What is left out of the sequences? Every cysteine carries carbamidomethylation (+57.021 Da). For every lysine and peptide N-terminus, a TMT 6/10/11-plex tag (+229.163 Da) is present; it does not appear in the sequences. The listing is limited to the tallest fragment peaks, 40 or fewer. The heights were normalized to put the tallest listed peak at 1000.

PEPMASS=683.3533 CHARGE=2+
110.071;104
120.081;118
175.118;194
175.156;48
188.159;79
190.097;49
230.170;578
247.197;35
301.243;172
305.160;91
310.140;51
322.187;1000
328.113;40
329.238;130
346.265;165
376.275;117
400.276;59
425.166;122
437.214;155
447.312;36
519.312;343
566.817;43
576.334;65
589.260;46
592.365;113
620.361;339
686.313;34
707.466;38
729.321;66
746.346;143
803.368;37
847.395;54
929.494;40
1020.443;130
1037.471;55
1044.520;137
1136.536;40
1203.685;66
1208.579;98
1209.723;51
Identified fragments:
175.12 → y1+ +R
322.19 → y2+ +F
437.21 → y3+ +D
746.35 → y6+ +PPD
847.40 → y7+ +T
1037.47 → y8+ +W(+3.99)
329.24 → b1+ +V
519.31 → b2+ +W(+3.99)
620.36 → b3+ +T
929.49 → b6+ +PPD
1044.52 → b7+ +D
305.16 → y2-NH3+
729.32 → y6-NH3+
1020.44 → y8-NH3+
301.24 → a1+
592.37 → a3+
310.14 → int(PPD)
328.11 → int(PDD)
425.17 → int(PPDD)
120.08 → Imm-F
230.17 → intact tag
Likeliest peptide: VW(+3.99)TPPDDFR
Assignment confidence: 0.90
PTMs: oxidation to kynurenine on W2 | Theoretical neutral mass: 1364.6928 Da | Error: -0.5 ppm | Share of listed intensity explained: 77% | Backbone bonds with an ion: 6 of 8 | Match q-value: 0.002 | Protein match: Large ribosomal subunit protein uL13m (Mrpl13, Q9D1P0) | Precursor neutral mass: 1364.692 Da | Order not shown by the fragments: P4-D6

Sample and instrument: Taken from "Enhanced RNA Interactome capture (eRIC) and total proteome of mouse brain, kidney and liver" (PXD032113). Taxonomy: Mus musculus. Sample conditions: strain: C57BL/6J; genotype: wild type. The proteins were cleaved with trypsin. MS/MS acquired on Orbitrap Fusion Lumos.